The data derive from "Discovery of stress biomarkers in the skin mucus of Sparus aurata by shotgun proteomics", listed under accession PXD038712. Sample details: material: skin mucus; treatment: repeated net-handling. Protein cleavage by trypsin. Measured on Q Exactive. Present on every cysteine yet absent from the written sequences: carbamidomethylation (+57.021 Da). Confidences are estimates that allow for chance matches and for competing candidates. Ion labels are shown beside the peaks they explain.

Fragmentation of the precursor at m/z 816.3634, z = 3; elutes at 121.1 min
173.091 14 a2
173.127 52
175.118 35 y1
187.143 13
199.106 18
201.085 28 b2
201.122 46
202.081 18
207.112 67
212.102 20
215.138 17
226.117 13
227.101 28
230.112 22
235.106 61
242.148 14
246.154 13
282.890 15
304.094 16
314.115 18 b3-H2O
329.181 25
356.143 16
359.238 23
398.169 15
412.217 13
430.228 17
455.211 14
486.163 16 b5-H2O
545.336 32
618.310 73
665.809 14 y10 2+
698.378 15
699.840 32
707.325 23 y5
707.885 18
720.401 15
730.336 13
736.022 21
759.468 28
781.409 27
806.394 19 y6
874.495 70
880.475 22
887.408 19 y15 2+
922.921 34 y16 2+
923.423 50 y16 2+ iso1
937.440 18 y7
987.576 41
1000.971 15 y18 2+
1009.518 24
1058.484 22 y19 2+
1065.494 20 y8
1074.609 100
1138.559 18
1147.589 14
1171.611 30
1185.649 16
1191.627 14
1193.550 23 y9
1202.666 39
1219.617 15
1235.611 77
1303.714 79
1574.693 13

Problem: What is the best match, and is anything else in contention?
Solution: EAMDGVASLDAGHQQMVSMWQR, 90%
Probably mixed in: SLQTQSLDTLSVLAR, charge 2, m/z 816.45; its peaks: b2 = 201.122, y2 = 246.154, b3 = 329.181, y3 = 359.238, b4 = 430.228, y5 = 545.336, y7 = 759.468, y8 = 874.495, y9 = 987.576, y10 = 1074.609, y11 = 1202.666, y12 = 1303.714